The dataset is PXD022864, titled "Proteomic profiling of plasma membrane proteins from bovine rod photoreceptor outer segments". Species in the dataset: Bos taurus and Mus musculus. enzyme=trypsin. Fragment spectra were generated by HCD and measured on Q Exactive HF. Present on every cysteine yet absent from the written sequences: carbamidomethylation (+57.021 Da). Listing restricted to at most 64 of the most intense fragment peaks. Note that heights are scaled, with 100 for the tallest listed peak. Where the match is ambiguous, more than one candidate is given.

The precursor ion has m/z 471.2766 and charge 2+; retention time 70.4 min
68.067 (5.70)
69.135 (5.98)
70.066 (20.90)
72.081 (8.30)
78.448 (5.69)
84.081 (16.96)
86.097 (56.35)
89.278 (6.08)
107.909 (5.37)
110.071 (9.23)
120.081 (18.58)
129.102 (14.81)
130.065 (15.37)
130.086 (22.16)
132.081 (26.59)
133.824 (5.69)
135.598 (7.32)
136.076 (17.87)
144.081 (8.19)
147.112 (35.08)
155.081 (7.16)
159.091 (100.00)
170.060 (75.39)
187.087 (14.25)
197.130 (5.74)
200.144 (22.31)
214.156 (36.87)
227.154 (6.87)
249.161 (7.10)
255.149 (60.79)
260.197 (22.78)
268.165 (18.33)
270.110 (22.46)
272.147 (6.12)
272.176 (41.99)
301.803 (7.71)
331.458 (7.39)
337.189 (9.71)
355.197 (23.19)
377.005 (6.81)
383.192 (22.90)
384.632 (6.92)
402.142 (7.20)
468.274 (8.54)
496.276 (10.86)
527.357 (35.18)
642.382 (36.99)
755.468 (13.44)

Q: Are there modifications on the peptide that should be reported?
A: Negative.

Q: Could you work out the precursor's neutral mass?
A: 940.539 Da; that is (m/z − 1.00728) times 2.

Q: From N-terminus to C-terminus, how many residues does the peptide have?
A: Residues: 8.

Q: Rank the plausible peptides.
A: WLDGPLIK
Posterior probability: 99%
Close rivals: n/a

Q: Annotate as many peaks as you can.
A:
m/z 147.11: y1
m/z 260.20: y2
m/z 527.36: y5
m/z 642.38: y6
m/z 755.47: y7
m/z 129.10: y1-H2O
m/z 130.09: y1-NH3
m/z 272.18: a2
m/z 155.08: int GP
m/z 268.17: int GPL
m/z 270.11: int DGP
m/z 383.19: int LDGP
m/z 70.07: immonium P
m/z 84.08: immonium K-NH3
m/z 86.10: immonium L/I
m/z 159.09: immonium W

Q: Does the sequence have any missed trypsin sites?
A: None present.